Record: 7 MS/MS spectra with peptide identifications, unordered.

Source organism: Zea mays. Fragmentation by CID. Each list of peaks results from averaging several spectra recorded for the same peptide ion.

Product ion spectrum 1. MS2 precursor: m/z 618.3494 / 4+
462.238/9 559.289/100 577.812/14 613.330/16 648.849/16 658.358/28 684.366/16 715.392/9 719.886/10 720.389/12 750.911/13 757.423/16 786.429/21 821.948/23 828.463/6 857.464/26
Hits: {"FKPPWPLEHLLAAAAAVVPTWR": "90%"}
Cleavages seen: 8 of 21
Peaks accounted for: y3 (462.238) | y4 (559.289) | y5 (658.358) | b12++ (715.392) | b13++ (750.911) | y6 (757.423) | b14++ (786.429) | b15++ (821.948) | y7 (828.463) | b16++ (857.464)

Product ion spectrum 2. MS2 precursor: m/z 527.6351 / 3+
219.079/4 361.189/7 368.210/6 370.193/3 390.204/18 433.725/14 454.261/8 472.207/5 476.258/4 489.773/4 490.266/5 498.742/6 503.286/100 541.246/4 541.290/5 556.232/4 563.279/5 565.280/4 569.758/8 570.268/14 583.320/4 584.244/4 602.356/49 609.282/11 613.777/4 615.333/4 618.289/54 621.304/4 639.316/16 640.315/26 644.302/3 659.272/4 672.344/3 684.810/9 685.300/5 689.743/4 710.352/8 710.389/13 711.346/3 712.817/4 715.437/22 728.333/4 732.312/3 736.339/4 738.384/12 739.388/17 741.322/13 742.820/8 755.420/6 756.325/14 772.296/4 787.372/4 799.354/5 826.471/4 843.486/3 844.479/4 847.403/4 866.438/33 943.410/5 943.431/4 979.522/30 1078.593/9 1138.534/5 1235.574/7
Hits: {"FHPSIGVQLVIGGTR": "90%"}
Cleavages seen: 6 of 14
Peaks accounted for: y4 (390.204) | b8++ (433.725) | PSIGV internal (454.261) | b9++ (490.266) | y5 (503.286) | y6 (602.356) | b6-H2O (621.304) | b6 (639.316) | a7 (710.389) | y7 (715.437) | b7 (738.384) | y8-NH3 (826.471) | y8 (843.486) | b8 (866.438) | b9 (979.522) | b10 (1078.593)

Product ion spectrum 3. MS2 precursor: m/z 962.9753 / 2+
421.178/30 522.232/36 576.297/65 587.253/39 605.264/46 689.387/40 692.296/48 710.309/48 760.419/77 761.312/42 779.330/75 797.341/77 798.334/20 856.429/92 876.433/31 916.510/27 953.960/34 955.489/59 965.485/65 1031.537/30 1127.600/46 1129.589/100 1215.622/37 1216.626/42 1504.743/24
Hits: {"FC[Carbamidomethyl]LTTSSPN[Deamidated]GVAITAAGTR": "99%"}
Cleavages seen: 9 of 18
Peaks accounted for: b4 (522.232) | y6 (576.297) | b5-H2O (605.264) | y7 (689.387) | b6-H2O (692.296) | b6 (710.309) | y8 (760.419) | b7-H2O (779.330) | b7 (797.341) | b7 isotope (798.334) | y10 (916.510) | precursor-H2O++ (953.960) | y11 (1031.537) | y13 (1215.622) | y13 isotope (1216.626) | y16 (1504.743)

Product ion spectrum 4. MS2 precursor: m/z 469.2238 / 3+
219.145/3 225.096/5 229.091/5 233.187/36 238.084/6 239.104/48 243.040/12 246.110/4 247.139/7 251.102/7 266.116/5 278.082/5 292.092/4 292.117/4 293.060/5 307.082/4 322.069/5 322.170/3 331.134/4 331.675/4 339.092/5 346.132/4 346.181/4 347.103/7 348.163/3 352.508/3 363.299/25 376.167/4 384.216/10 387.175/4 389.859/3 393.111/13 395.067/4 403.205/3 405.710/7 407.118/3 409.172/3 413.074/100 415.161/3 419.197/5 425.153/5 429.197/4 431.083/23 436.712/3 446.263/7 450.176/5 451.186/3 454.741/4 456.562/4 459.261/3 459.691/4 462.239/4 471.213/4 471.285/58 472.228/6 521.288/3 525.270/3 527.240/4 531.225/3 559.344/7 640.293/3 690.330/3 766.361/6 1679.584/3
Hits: {"DYLTFFC[Carbamidomethyl]LGNR": "90%"}
Cleavages seen: 3 of 10
Peaks accounted for: a2 (251.102) | y3 (346.181) | y4 (459.261) | b5 (640.293) | y6 (766.361)

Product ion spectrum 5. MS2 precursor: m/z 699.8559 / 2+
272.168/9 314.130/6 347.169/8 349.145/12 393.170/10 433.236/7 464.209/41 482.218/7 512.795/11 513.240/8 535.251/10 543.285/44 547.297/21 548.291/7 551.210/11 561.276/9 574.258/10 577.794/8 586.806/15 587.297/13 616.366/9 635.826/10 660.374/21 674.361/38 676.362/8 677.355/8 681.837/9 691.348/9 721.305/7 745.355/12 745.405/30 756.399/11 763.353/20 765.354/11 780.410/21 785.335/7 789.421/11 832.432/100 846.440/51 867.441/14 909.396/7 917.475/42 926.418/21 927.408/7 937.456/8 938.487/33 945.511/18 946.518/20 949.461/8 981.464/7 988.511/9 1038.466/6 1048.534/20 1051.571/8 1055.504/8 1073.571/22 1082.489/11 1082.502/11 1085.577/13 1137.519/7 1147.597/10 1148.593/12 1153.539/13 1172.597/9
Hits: {"EPSPAAGELGAMLR": "99%"}
Cleavages seen: 8 of 13
Peaks accounted for: b3 (314.130) | b4-H2O (393.170) | b5-H2O (464.209) | b5 (482.218) | b6-H2O (535.251) | y11++ (543.285) | y5 (547.297) | y5 isotope (548.291) | y12-H2O++ (577.794) | y12++ (586.806) | y12++ isotope (587.297) | y6 (660.374) | b8-H2O (721.305) | y7 (789.421) | y8 (846.440) | y9 (917.475) | y10 (988.511) | y11 (1085.577) | y12 (1172.597)

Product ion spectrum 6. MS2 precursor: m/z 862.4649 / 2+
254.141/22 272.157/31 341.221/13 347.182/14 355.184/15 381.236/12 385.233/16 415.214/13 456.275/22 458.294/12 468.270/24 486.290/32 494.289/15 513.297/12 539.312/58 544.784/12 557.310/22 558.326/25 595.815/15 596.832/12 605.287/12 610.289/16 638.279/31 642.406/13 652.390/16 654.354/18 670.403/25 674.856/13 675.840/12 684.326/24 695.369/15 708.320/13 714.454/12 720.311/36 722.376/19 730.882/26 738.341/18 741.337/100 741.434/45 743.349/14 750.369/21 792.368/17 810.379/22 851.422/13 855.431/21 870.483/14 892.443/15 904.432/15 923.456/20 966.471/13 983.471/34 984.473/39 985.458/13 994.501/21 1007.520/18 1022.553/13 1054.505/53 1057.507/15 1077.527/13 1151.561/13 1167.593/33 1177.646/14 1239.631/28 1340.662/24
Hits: {"GTLLTALAELGHEATIN": "99%"}
Cleavages seen: 11 of 16
Peaks accounted for: b3-H2O (254.141) | b3 (272.157) | y3 (347.182) | b4 (385.233) | EATI internal (415.214) | a5 (458.294) | b5-H2O (468.270) | b5 (486.290) | b6-H2O (539.312) | b6 (557.310) | a7 (642.406) | b7-H2O (652.390) | b7 (670.403) | y6 (684.326) | b15-H2O++ (730.882) | y7 (741.337) | b8 (741.434) | b9 (870.483) | y9-NH3 (966.471) | y9 (983.471) | y9 isotope (984.473) | b11-H2O (1022.553) | y10 (1054.505) | y11 (1167.593) | b12 (1177.646)

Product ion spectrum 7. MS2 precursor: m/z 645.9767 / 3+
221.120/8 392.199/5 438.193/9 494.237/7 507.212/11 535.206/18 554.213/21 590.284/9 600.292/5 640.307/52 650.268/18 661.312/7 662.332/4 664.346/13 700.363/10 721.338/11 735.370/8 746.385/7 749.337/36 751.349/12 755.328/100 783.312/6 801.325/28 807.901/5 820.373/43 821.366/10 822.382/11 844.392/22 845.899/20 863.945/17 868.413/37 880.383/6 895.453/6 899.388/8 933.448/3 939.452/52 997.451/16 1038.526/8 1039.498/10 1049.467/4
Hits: {"FTPPAGDDPVAIDFTGMGK": "90%"}
Cleavages seen: 8 of 18
Peaks accounted for: y4 (392.199) | PPAGD internal (438.193) | y6 (640.307) | y7 (755.328) | b8-H2O (783.312) | b8 (801.325) | y17++ (844.392) | y8 (868.413) | b9-H2O (880.383) | y9 (939.452) | b10 (997.451) | y10 (1038.526)